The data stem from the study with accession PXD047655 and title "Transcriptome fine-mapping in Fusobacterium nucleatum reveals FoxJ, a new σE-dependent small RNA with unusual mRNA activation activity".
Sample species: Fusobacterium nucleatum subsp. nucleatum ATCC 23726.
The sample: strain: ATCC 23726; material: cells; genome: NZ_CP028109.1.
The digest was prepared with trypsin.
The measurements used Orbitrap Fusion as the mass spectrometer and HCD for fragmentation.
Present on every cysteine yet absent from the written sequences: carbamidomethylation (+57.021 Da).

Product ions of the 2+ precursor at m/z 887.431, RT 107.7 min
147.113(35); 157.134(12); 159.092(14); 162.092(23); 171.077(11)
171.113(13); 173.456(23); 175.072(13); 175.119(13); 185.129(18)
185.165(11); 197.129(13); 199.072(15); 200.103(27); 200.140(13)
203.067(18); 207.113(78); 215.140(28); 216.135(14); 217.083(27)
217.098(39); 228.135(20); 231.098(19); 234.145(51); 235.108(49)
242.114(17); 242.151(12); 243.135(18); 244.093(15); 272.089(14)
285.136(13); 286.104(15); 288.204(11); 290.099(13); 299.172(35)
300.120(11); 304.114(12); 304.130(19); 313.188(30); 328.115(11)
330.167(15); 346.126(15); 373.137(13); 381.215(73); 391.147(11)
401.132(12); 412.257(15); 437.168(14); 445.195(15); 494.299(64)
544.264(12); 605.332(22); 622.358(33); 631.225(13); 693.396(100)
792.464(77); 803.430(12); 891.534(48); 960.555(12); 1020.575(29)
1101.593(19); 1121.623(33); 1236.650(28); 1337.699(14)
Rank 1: FSSDTDTEVVAQLFSK
ID confidence: 0.99
Formula: C78H120N18O29
Share of listed intensity explained: 76%
Bonds covered: 13 of 15
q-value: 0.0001
Species: Fusobacterium nucleatum
Neutral mass: 1772.847 Da
Order not shown by the fragments: F1-S2, S3-D4
Identified fragments: [(147.113, "y(1)"), (171.113, "internal VA"), (175.072, "internal SS"), (199.072, "internal DT-H2O"), (200.103, "internal AQ"), (203.067, "internal SD"), (207.113, "a(2)"), (216.135, "y(2)-H2O"), (217.083, "internal DT"), (217.098, "b(2)-H2O"), (231.098, "internal TE"), (234.145, "y(2)"), (235.108, "b(2)"), (242.151, "internal QL"), (272.089, "internal SSD-H2O"), (286.104, "internal SDT-H2O"), (290.099, "internal SSD"), (299.172, "internal VAQ"), (304.114, "internal SDT"), (304.130, "b(3)-H2O"), (313.188, "internal AQL"), (328.115, "internal DTE-H2O"), (330.167, "internal TEV"), (346.126, "internal DTE"), (381.215, "y(3)"), (391.147, "internal SSDT"), (412.257, "internal VAQL"), (437.168, "b(4)"), (445.195, "internal DTEV"), (494.299, "y(4)"), (605.332, "y(5)-NH3"), (622.358, "y(5)"), (693.396, "y(6)"), (792.464, "y(7)"), (891.534, "y(8)"), (1020.575, "y(9)"), (1121.623, "y(10)"), (1236.650, "y(11)"), (1337.699, "y(12)")]